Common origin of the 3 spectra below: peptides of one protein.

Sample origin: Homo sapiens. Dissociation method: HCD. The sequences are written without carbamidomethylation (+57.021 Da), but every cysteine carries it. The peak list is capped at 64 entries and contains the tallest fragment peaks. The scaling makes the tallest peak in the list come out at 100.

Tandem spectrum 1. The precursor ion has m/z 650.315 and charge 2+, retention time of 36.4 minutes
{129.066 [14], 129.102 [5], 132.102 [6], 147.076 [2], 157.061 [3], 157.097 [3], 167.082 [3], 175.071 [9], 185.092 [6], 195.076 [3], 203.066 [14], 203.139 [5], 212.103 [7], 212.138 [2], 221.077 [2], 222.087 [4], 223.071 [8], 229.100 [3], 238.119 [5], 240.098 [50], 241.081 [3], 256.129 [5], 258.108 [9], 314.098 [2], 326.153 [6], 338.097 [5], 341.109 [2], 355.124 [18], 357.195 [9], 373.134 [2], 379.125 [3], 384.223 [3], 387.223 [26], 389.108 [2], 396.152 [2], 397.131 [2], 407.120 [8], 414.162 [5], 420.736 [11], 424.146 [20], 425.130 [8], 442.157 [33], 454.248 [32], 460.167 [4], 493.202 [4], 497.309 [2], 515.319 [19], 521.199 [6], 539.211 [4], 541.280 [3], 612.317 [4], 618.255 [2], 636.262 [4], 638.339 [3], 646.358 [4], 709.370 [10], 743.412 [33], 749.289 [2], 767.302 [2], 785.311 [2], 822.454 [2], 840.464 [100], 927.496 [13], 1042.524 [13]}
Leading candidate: EQDSPPMKPSAL
Probability correct: 0.99
Also possible: -
Labelled peaks:
y1 132.102
internal SP-CO 157.097
internal SP-H2O 167.082
internal DS-CO 175.071
internal SP 185.092
internal DS 203.066
y2 203.139
internal PM 229.100
internal PSA-H2O 238.119
b2-H2O 240.098
b2-NH3 241.081
internal PSA 256.129
b2 258.108
internal PPM 326.153
b3-H2O 355.124
internal PMK 357.195
b3 373.134
internal KPSA 384.223
y4 387.223
y8^2 420.736
b4-H2O 442.157
internal PPMK 454.248
b4 460.167
y5-H2O 497.309
y5 515.319
b5-H2O 539.211
internal PMKPS 541.280
internal PMKPSA 612.317
b6-H2O 636.262
y6 646.358
y7 743.412
b7-H2O 767.302
b7 785.311
y8-H2O 822.454
y8 840.464
y9 927.496
y10 1042.524

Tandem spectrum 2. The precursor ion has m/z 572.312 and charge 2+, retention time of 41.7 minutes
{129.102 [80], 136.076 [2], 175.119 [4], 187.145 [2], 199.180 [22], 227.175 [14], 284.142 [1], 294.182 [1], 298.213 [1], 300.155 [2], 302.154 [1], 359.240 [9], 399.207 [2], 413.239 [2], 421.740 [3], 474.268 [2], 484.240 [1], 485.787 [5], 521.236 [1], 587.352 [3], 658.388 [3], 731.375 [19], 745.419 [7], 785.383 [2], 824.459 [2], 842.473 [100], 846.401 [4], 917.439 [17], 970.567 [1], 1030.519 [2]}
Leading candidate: (+42.01)-MKPSALDAIR
Probability correct: 0.99
Also possible: -
Labelled peaks:
y1 175.119
b2-H2O 284.142
y5^2 294.182
internal ALD 300.155
b2 302.154
y3 359.240
b3 399.207
y8^2 421.740
y4 474.268
internal PSALD 484.240
y9^2 485.787
y5 587.352
y6 658.388
y7 745.419
b7 785.383
y8-H2O 824.459
y8 842.473
y9 970.567
Another precursor seems to contribute: ILADPLDQMK [z=2] - b2 227.175, b3 298.213, b4 413.239, y4 521.236, y6 731.375, y7 846.401, y8 917.439, y9 1030.519

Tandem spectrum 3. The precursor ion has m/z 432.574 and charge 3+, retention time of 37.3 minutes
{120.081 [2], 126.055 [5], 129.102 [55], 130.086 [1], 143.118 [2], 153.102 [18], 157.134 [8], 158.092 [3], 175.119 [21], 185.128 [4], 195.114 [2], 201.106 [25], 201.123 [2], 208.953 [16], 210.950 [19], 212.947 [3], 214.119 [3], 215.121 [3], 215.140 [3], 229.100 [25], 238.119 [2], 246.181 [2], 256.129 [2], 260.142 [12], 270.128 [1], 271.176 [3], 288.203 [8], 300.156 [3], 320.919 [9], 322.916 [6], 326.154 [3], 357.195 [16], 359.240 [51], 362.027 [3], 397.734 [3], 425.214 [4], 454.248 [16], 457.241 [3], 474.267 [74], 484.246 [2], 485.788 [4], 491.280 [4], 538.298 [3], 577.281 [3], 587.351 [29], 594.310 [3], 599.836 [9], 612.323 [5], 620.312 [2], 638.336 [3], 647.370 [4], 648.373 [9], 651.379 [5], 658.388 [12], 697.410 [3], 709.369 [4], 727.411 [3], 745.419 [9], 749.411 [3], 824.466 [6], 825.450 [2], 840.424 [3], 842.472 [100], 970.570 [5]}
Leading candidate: PPMKPSALDAIR
Probability correct: 0.90
Also possible: -
Labelled peaks:
internal AL-CO 157.134
y1-NH3 158.092
y1 175.119
internal AL 185.128
b2 195.114
internal PM-CO 201.106
internal PM 229.100
internal PSA-H2O 238.119
internal PSA 256.129
internal MK 260.142
y2-NH3 271.176
y2 288.203
internal ALD 300.156
b3 326.154
internal PMK 357.195
y3 359.240
b4 454.248
y4-NH3 457.241
y4 474.267
y9^2 485.788
y5 587.351
y11^2 599.836
b6 638.336
y6 658.388
b7 709.369
y7-H2O 727.411
y7 745.419
y8-H2O 824.466
y8-NH3 825.450
y8 842.472
y9 970.570

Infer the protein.
Reticulon-1 (RTN1, Q16799).

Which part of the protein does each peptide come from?
EQDSPPMKPSAL (484-495), PPMKPSALDAIR (488-499), MKPSALDAIR (490-499).

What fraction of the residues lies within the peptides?
16 of 776 amino acid residues (2%).